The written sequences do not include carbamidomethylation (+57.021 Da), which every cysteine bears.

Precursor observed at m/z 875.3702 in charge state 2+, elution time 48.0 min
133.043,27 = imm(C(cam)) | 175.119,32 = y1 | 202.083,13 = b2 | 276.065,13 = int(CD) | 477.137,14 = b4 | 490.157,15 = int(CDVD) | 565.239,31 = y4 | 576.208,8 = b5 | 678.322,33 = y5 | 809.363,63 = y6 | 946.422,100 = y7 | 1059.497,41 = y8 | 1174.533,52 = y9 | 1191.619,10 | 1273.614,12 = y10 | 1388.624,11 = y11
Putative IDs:
* SNCDVDIHMLTCER (near certain, 99%)
Modified residues: only the fixed ones; Chemical formula: C68H112N22O26S3; Mass error: -1.2 ppm; Matched intensity: 98%; Precursor neutral mass: 1748.726 Da

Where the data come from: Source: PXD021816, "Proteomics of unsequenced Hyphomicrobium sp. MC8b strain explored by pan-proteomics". organism=Hyphomicrobium sp. MC8b. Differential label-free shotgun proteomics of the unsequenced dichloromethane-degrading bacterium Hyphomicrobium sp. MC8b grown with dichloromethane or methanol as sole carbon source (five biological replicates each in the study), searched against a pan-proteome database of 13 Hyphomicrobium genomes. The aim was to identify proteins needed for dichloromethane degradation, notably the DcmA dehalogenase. Experimental condition: strain: MC8b; material: cells; medium: mineral minimal medium; time: exponential phase; genome: PRJEB40967. Digestion protease: trypsin. The experiment used Q Exactive HF as its mass spectrometer.